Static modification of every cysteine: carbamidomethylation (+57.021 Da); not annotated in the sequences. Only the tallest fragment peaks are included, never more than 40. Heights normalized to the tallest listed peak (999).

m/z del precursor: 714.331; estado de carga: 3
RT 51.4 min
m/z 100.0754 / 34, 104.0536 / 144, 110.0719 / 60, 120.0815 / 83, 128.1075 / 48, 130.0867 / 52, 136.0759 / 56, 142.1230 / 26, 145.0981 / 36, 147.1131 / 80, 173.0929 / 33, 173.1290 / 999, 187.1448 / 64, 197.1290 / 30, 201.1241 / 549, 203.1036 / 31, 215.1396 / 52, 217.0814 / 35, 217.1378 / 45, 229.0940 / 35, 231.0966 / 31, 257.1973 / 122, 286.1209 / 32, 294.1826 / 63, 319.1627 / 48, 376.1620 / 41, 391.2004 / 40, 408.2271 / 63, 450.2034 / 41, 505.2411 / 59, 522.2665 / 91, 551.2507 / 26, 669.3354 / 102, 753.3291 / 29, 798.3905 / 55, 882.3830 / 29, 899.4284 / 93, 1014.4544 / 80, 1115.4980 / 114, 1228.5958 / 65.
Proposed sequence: ATMIYVTHDQVEAMTMGDK
Certainty: 0.90
Lower-ranked matches: n/a
Mods: none; Chemical formula: C90H145N23O31S3; Explained intensity: 17%; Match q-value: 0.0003; Measured neutral mass: 2139.971 Da
Identified fragments: Imm-M at 104.0536; y1 at 147.1131; Imm-H at 110.0719; Imm-Y at 136.0759; y1-NH3 at 130.0867; y3 at 319.1627; y4 at 450.2034; a2 at 145.0981; b2 at 173.0929; b3-H2O at 286.1209; y7 at 753.3291; y5 at 551.2507
Probably mixed in: TVLTDTEFNNFK (2+), giving b2 at 201.1241; y2 at 294.1826; y3 at 408.2271; y4 at 522.2665; y5 at 669.3354; y7 at 899.4284; y8 at 1014.4544; y9 at 1115.4980; y10 at 1228.5958

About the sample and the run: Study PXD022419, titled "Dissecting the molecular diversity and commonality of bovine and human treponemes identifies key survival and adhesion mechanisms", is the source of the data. Peptides were generated by digestion with trypsin. For these measurements the instrument was Q Exactive.